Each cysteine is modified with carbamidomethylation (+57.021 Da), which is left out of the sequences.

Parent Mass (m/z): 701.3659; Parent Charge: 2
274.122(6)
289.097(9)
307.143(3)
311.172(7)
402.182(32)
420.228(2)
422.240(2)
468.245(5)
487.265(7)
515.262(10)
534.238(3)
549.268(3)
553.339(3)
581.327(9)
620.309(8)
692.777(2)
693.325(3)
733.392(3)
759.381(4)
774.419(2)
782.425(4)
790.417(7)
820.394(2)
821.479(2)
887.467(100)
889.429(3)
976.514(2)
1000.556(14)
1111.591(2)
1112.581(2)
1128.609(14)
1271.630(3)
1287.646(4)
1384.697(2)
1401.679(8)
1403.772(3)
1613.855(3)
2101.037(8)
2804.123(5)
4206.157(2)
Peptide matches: {"ICQIPGIAEICK": 0.99}
Mods: only the fixed ones | Share of listed intensity explained: 75% | Cleavages seen: 9 of 11 | Measured neutral mass: 1400.717 Da
Peak assignments: 274.122 is b2; 289.097 is internal CQ; 307.143 is y2; 402.182 is b3; 420.228 is y3; 468.245 is internal PGIAE; 515.262 is b4; 549.268 is y4; 581.327 is internal PGIAEI; 620.309 is y5; 733.392 is y6; 782.425 is b7; 790.417 is y7; 887.467 is y8; 1000.556 is y9; 1111.591 is y10-NH3; 1128.609 is y10; 1271.630 is y11-NH3

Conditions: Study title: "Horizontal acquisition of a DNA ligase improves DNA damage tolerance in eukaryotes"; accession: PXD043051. The sample under study is from Adineta vaga. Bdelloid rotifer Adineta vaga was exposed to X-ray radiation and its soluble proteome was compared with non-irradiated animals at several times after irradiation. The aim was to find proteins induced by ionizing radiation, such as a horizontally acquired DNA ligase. The sample: material: whole animal soluble protein extract. Proteins were subjected to digestion with trypsin. Data were collected on timsTOF Pro.